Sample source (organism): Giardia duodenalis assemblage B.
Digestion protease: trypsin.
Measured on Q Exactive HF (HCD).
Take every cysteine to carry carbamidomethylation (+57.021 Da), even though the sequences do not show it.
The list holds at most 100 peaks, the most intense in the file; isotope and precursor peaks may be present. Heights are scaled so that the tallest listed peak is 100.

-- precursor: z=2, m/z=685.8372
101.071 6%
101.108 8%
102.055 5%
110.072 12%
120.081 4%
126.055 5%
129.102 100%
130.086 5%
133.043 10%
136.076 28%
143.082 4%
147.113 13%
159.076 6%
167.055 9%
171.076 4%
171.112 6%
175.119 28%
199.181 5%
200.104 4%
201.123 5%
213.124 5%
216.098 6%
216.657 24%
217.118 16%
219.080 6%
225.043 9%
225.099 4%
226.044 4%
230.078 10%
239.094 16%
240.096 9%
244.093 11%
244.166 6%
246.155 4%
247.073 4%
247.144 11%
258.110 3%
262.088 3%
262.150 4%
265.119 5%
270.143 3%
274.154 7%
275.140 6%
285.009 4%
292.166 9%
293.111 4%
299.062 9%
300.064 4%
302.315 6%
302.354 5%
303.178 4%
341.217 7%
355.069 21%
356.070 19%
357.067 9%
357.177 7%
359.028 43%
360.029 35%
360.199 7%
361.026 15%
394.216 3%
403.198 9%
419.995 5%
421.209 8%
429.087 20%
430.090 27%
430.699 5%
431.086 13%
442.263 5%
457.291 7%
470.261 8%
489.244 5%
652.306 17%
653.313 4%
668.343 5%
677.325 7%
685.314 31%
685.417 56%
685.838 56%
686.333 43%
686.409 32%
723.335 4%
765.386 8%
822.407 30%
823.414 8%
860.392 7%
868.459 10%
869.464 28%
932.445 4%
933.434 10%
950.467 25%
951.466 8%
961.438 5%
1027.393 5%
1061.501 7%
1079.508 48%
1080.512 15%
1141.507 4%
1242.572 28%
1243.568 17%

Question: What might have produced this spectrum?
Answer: KYEQGLYENAR (0.99)

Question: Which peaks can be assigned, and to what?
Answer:
| m/z | ion |
|---|---|
| 175.119 | y(1) |
| 246.155 | y(2) |
| 360.199 | y(3) |
| 489.244 | y(4) |
| 652.306 | y(5) |
| 765.386 | y(6) |
| 822.407 | y(7) |
| 950.467 | y(8) |
| 1079.508 | y(9) |
| 1242.572 | y(10) |
| 292.166 | b(2) |
| 421.209 | b(3) |
| 932.445 | y(8)-H2O |
| 933.434 | y(8)-NH3 |
| 1061.501 | y(9)-H2O |
| 274.154 | b(2)-H2O |
| 275.140 | b(2)-NH3 |
| 403.198 | b(3)-H2O |
| 101.108 | a(1) |
| 677.325 | parent-NH3++ |
| 685.838 | parent++ |
| 101.071 | Imm-Q |
| 102.055 | Imm-E |
| 136.076 | Imm-Y |
| 653.313 | y(5) 13C |
| 823.414 | y(7) 13C |
| 951.466 | y(8) 13C |
| 1080.512 | y(9) 13C |
| 1243.568 | y(10) 13C |

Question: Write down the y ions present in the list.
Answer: y1, y2, y3, y4, y5, y6, y7, y8, y9 and y10.

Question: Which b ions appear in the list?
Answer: b2 and b3.